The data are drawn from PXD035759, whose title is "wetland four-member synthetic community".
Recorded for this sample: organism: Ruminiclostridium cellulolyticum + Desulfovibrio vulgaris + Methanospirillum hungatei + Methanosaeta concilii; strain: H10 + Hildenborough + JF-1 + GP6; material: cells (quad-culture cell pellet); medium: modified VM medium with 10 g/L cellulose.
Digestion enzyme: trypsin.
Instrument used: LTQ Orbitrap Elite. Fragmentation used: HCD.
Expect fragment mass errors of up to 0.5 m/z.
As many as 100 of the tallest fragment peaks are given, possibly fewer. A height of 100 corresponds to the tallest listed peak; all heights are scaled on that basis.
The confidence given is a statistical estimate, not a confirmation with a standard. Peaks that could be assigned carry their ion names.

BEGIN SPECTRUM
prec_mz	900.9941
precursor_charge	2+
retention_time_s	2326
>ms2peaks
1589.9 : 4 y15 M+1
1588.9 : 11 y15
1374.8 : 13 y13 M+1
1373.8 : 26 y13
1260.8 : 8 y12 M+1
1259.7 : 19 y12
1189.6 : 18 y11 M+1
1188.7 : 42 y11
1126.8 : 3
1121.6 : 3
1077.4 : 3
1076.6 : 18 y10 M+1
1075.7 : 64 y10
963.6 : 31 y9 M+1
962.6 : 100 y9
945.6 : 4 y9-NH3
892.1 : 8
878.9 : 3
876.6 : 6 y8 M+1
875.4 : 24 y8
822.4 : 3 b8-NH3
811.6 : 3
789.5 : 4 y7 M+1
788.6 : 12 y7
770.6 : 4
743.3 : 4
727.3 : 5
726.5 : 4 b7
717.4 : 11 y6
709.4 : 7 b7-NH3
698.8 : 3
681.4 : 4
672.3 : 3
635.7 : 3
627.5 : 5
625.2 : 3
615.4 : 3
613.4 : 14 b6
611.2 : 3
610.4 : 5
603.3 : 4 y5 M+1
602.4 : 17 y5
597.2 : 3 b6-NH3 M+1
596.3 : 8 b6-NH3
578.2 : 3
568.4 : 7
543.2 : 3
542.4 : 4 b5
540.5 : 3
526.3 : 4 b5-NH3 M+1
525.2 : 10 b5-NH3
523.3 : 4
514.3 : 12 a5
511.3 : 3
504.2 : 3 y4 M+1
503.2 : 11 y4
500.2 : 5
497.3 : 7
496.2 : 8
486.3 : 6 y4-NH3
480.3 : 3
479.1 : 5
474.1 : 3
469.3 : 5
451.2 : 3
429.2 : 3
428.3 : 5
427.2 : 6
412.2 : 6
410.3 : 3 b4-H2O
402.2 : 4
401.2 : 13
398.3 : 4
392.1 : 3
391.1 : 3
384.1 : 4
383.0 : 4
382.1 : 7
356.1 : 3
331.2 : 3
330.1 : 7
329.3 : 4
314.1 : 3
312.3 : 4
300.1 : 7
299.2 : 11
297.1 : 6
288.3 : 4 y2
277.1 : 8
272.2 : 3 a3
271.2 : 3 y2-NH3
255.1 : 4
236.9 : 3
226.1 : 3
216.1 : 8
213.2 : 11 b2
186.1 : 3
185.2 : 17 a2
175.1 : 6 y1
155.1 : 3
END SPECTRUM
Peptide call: IVSQNALISSADVTNIR
Chance of being right: 99%
Modified residues: none; Elemental formula: C76H133N23O27; Theoretical neutral mass: 1799.9741 Da; Error: -0.3 ppm; Bond coverage: 13 of 16; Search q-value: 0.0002; Organism: Ruminiclostridium cellulolyticum; Neutral mass: 1799.974 Da